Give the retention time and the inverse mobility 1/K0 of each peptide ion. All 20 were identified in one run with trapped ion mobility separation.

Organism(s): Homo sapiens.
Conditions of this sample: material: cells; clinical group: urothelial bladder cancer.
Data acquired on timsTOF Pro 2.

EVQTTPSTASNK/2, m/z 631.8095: 6.4 min, 1/K0 0.880
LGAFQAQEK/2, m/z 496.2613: 13.1 min, 1/K0 0.803
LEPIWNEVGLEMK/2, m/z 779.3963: 38.7 min, 1/K0 0.998
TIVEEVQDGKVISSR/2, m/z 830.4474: 21.2 min, 1/K0 1.092
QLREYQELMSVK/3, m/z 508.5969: 24.5 min, 1/K0 0.781
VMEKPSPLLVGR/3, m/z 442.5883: 20.0 min, 1/K0 0.774
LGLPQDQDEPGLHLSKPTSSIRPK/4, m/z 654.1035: 21.9 min, 1/K0 0.886
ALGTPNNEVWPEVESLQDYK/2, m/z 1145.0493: 36.1 min, 1/K0 1.210
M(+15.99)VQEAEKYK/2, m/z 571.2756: 6.1 min, 1/K0 0.865
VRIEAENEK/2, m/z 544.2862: 7.2 min, 1/K0 0.852
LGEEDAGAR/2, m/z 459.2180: 7.2 min, 1/K0 0.762
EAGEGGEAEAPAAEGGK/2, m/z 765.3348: 7.7 min, 1/K0 0.941
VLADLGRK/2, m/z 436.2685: 11.0 min, 1/K0 0.792
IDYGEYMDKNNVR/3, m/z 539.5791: 19.3 min, 1/K0 0.777
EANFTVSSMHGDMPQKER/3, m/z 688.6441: 15.9 min, 1/K0 0.866
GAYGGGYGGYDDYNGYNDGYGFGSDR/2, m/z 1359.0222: 29.1 min, 1/K0 1.239
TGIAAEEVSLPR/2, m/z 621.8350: 25.2 min, 1/K0 0.910
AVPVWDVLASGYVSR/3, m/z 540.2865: 41.0 min, 1/K0 0.857
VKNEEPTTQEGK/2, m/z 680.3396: 5.1 min, 1/K0 0.903
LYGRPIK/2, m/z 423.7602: 8.5 min, 1/K0 0.839